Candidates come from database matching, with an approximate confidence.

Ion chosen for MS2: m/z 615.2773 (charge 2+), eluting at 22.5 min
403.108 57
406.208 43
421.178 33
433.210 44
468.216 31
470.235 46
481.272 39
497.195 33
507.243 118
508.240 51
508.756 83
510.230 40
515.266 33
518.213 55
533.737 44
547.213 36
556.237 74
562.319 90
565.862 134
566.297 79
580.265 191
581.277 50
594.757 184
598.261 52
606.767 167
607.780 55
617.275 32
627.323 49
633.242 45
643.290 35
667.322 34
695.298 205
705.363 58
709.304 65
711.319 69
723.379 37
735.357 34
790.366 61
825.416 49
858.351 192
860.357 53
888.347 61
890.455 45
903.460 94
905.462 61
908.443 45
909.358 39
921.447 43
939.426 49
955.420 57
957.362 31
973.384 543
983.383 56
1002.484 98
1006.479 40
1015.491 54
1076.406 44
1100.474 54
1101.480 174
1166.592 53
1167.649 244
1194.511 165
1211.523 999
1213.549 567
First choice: QKDYDFEER
ID confidence: 99%
Close rivals: none close
Elemental formula: C53H76N14O20 | Calculated monoisotopic mass: 1228.5360 Da | Precursor error: +3.3 ppm | Share of listed intensity explained: 26% | Bond coverage: 6 of 8 | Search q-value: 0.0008 | Protein match: Zinc finger matrin-type protein 2 (ZMAT2, Q96NC0) | Location: 137-145 | Protein's organism: Homo sapiens | Measured neutral mass: 1228.540 Da | Residues the ladder does not order: E7-R9
Fragment matches: 421.178 = y6-NH3++; 433.210 = y3; 518.213 = b4-NH3; 580.265 = y4; 606.767 = precursor-NH3++; 633.242 = b5-NH3; 695.298 = y5; 858.351 = y6; 909.358 = b7-NH3; 973.384 = y7; 1101.480 = y8

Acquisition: Sample species: Homo sapiens. The sample was digested using trypsin. Which instrument? timsTOF Pro 2.